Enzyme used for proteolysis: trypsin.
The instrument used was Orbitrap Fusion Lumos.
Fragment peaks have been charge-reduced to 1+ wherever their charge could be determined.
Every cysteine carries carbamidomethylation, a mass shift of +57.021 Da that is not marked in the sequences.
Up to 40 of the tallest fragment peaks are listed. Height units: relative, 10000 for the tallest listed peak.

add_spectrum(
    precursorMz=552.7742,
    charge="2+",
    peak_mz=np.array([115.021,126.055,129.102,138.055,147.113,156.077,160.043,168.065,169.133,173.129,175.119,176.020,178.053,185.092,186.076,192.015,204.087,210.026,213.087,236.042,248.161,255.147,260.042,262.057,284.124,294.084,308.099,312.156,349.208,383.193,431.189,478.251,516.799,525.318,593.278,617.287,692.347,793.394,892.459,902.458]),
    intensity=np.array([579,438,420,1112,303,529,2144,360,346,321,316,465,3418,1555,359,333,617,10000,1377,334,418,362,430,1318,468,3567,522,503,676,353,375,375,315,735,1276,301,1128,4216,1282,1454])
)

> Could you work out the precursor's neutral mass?
1103.534 Da [(m/z − 1.00728) × 2].

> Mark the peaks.
147.11 [y1 +K]; 248.16 [y2 +T]; 349.21 [y3 +T]; 478.25 [y4 +E]; 593.28 [y5 +D]; 692.35 [y6 +V]; 793.39 [y7 +T]; 892.46 [y8 +V]; 213.09 [b2 +DP]; 312.16 [b3 +V]; 129.10 [y1-18]; 185.09 [a2]

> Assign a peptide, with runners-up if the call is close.
- DPVTVDETTK [99%]

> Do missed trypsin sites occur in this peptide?
Zero.

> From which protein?
Proliferation marker protein Ki-67 (Mki67, E9PVX6), residues 1811 to 1820.

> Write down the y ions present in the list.
y1, y2, y3, y4, y5, y6, y7 and y8.

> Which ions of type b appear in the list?
b2 and b3.